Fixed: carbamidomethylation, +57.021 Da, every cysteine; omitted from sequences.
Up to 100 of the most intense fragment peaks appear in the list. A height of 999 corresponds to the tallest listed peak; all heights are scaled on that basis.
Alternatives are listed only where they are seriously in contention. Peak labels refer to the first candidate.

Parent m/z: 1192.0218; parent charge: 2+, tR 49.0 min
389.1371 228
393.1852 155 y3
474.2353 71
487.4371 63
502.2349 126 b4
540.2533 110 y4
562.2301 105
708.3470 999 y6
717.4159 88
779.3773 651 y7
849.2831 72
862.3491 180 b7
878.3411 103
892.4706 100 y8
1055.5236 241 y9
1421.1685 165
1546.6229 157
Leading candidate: [Gln->pyro-Glu]-QYNLDNMM[Oxidation]DGFYIAPAFMDK - about even, 60%; [Gln->pyro-Glu]-QYNLDNM[Oxidation]MDGFYIAPAFMDK - less likely, 30%
The doubt is over which residue is modified.
Measured neutral mass: 2382.029 Da

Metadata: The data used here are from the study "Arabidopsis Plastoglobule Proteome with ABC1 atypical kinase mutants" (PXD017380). The sample derives from Arabidopsis thaliana. Sample details: strain: Col-0; time: 2.5 weeks growth; medium: soil, 16 hour photoperiod. For digestion, trypsin was used. The instrument used was Q Exactive.